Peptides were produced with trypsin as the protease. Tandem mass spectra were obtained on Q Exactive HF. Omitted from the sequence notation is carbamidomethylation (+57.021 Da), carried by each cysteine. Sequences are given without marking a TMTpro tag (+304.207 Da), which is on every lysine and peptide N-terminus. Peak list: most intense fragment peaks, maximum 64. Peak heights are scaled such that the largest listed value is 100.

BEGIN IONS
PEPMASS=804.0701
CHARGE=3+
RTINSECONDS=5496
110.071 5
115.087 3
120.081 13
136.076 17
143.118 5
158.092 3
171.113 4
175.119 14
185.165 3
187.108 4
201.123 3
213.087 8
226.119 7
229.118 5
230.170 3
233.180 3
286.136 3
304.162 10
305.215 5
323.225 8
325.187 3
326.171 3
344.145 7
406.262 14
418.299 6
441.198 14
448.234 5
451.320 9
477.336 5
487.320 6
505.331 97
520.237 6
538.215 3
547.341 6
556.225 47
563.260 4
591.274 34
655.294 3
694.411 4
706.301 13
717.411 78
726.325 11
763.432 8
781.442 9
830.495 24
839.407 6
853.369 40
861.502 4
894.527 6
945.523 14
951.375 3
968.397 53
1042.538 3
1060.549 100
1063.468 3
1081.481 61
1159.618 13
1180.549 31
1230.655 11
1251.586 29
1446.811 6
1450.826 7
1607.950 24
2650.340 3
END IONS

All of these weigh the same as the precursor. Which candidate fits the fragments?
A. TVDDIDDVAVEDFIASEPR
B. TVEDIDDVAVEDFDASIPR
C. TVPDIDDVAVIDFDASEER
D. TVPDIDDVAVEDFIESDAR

(C)

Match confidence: 99%
Peak assignments: b7 = 1060.55, b2 = 505.33, b4 = 717.41, y9 = 1081.48, y8 = 968.40, int PDIDD = 556.23, y7 = 853.37, y5 = 591.27, y10 = 1180.55, y11 = 1251.59, b5 = 830.50, y1 = 175.12, int PDID = 441.20, b6 = 945.52, b1 = 406.26, imm F = 120.08, y6 = 706.30, b8 = 1159.62, b9 = 1230.66, y2 = 304.16, int PD = 213.09, int DID = 344.15, b2-18 = 487.32, y4 = 520.24, int VA-28 = 143.12, int DI = 229.12, a2 = 477.34, cleaved tag = 305.22, int VA = 171.11, b7-18 = 1042.54, y9-18 = 1063.47, int DI-28 = 201.12, int PDI = 326.17, y8-17 = 951.38, int PDIDDV = 655.29, y1-17 = 158.09